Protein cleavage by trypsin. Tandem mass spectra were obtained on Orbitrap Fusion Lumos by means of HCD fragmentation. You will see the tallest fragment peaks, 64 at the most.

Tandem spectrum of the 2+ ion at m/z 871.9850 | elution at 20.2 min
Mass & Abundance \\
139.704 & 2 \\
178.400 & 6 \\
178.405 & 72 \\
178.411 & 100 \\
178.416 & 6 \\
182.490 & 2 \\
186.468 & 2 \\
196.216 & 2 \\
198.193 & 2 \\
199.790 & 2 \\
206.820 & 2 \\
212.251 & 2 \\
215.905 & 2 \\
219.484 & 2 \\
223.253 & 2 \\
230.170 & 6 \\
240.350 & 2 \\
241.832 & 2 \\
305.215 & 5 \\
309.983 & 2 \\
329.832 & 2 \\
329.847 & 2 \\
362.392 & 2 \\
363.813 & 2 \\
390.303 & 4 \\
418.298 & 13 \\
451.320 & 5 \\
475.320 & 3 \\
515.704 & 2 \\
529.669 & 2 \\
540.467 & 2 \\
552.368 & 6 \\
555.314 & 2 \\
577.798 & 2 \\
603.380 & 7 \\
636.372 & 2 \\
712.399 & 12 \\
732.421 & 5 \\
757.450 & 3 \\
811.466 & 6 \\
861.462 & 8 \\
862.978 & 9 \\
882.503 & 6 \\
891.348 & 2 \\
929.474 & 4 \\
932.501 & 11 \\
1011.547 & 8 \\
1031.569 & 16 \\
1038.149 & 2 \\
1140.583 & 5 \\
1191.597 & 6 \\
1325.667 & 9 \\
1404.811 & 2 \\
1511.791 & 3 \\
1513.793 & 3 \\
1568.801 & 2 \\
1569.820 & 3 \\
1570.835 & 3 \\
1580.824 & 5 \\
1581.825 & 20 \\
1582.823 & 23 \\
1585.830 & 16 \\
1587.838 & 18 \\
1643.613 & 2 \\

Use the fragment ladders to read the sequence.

Taking the precursor at m/z 871.9850 with its charge of 2+, we get a neutral mass of 1741.955 Da.

y series, read from the C-terminus, beginning at water plus a proton (19.018):
y1 451.320: +432.302 = K(+304.21)
y2 552.368: +101.048 = T
y3 712.399: +160.031 = C(+57.02)
y4 811.466: +99.067 = V
y5 882.503: +71.037 = A
y6 1011.547: +129.044 = E
y7 1140.583: +129.036 = E
y9 1325.667: +185.084 = a gap, perhaps A + N, or G + Q
Last y -> MH+ (whole peptide): 417.30 = L/I with the terminal +304.21

The b ladder begins at 1.007 (a proton) and is read from the N-terminus:
b1 418.298: +417.291 = L/I with the terminal +304.21
b2 475.320: +57.022 = G
b3 603.380: +128.060 = Q
b4 732.421: +129.041 = E
b5 861.462: +129.041 = E
b6 932.501: +71.039 = A
b7 1031.569: +99.068 = V
b8 1191.597: +160.028 = C(+57.02)
MH+ less water exceeds the last b ion by 533.36, corresponding to a gap, perhaps K(+304.21) + T

So the match is [+304.2071]-LGQEEAVC[+57.0215]TK[+304.2071], and its mass works out to 1741.953 Da. These steps cannot tell L from I.

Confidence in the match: very strong
Peak identities: y1 at 451.32, y2 at 552.37, y3 at 712.40, y4 at 811.47, y5 at 882.50, y6 at 1011.55, y7 at 1140.58, y9 at 1325.67, b1 at 418.30, b2 at 475.32, b3 at 603.38, b4 at 732.42, b5 at 861.46, b6 at 932.50, b7 at 1031.57, b8 at 1191.60, a1 at 390.30, p-H2O^2 at 862.98, cleaved tag at 305.22